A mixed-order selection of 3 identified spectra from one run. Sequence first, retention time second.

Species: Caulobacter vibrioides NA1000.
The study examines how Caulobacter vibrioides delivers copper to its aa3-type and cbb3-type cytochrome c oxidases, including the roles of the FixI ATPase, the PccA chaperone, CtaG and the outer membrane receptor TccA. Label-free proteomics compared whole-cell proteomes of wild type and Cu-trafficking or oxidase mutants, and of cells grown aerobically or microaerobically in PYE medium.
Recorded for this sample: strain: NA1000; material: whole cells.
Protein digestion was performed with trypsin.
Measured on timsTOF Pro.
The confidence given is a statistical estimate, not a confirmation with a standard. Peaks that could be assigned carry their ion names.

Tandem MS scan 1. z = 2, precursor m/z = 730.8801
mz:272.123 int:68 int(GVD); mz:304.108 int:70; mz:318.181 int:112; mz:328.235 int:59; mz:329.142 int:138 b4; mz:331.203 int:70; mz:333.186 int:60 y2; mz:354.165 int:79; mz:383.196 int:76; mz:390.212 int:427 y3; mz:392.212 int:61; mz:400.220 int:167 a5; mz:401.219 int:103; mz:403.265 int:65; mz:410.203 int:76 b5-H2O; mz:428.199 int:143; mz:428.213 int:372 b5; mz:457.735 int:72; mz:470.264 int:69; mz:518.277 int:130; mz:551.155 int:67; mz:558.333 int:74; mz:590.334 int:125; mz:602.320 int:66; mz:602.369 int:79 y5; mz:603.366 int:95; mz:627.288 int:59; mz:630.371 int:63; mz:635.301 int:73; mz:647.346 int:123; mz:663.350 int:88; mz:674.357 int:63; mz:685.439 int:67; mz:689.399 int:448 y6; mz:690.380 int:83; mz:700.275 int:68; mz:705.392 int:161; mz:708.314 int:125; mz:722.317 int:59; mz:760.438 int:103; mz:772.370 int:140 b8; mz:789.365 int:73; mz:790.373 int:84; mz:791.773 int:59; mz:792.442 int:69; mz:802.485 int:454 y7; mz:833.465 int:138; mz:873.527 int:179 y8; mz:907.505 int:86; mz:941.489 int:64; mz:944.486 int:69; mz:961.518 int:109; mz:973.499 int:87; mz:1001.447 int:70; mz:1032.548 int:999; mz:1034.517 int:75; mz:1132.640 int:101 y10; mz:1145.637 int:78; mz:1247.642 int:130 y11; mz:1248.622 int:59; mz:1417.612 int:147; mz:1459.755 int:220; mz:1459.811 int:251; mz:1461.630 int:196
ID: GGVDVC[Carbamidomethyl]AISLVGWK (high)
Eluted at 42.2 min

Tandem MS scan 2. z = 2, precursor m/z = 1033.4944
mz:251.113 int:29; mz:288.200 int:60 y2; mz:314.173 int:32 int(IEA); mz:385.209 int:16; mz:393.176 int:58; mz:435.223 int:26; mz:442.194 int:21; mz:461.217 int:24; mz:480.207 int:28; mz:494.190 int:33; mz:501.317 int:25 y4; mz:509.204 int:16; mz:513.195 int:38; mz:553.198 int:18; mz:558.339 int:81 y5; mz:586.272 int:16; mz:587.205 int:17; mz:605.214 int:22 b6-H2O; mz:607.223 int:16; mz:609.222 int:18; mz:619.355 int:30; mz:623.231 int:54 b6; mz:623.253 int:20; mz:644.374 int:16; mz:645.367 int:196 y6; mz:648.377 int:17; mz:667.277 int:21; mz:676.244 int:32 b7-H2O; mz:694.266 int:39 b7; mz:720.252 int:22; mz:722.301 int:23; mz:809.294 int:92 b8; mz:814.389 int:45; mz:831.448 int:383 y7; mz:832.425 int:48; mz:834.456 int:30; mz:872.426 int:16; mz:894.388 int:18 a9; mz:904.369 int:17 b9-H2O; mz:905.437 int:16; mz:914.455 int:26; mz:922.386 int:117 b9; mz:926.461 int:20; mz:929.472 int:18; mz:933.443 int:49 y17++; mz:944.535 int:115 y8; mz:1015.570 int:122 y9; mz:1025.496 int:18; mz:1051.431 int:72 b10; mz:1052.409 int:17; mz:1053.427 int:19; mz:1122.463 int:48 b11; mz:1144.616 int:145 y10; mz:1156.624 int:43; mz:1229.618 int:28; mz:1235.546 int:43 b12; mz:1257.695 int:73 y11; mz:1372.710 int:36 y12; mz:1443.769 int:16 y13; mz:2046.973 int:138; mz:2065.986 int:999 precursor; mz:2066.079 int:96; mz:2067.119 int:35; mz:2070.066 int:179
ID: AEGYSDADIEAIWSGNVLR (high)
Eluted at 44.1 min

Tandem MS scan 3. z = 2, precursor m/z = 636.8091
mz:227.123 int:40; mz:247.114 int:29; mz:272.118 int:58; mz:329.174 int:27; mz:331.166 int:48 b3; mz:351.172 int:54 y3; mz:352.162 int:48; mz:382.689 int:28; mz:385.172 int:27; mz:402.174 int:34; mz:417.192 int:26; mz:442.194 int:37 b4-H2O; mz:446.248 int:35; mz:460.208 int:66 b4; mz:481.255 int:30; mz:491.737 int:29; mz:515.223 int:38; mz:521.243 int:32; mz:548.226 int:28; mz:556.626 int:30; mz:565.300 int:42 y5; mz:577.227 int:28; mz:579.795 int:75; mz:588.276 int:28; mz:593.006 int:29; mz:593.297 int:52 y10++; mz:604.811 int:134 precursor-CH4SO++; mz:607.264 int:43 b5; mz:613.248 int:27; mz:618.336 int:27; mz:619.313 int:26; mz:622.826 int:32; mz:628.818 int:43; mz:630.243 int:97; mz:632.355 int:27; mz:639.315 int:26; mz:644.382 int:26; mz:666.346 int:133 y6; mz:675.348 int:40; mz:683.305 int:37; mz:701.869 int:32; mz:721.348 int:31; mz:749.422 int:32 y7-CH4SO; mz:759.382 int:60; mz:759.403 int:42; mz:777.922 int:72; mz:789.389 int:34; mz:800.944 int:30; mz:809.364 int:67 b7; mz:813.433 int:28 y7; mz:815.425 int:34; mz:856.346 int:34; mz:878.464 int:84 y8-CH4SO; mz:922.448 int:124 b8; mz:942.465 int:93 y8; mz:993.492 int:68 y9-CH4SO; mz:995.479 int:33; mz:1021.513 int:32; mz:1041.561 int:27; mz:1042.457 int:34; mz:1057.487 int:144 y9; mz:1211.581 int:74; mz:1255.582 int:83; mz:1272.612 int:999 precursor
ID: SKDEFTTLM[Oxidation]GK (high)
Eluted at 22.6 min